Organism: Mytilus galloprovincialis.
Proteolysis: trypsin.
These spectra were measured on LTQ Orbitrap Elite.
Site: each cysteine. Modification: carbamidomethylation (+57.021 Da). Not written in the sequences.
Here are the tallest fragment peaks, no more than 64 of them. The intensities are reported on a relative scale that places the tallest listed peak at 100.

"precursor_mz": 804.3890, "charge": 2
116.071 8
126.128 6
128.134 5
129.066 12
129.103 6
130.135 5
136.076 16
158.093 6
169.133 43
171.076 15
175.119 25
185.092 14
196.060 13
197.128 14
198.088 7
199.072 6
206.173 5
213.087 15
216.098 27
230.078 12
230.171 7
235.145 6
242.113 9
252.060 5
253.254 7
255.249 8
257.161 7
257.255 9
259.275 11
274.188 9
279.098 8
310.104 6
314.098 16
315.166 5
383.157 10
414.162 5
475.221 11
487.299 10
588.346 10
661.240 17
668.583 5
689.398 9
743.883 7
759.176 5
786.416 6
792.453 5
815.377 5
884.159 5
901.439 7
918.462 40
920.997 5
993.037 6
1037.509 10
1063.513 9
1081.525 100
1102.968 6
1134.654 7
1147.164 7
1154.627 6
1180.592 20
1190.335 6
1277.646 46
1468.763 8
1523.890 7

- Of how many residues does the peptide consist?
  A total of 14 residues.

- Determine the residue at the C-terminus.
  Arginine, R.

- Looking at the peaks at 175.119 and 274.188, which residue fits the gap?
  The two peaks differ by 99.069; this matches valine (V), residue mass 99.068.

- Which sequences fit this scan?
  TNDPVYDNTTNVVR
Conf.: 0.99

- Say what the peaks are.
  136.076 imm(Y), 158.093 y1-NH3, 169.133 int(PV-CO), 175.119 y1, 185.092 int(DP-CO), 197.128 int(PV), 198.088 b2-H2O, 199.072 b2-NH3, 213.087 int(DP), 216.098 b2, 230.078 int(ND), 257.161 y2-NH3, 274.188 y2, 279.098 int(YD), 314.098 b3-NH3, 315.166 int(TNV), 475.221 int(DPVY), 487.299 y4, 588.346 y5, 689.398 y6, 786.416 y7-NH3, 901.439 y8-NH3, 918.462 y8, 1063.513 y9-H2O, 1081.525 y9, 1180.592 y10, 1277.646 y11

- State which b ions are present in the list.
  b2.

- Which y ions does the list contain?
  y1, y2, y4, y5, y6, y8, y9, y10 and y11.

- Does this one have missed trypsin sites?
  None.

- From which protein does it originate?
  Focal adhesion kinase 1 (MGAL_10B071480, A0A8B6G295), residues 484 to 497.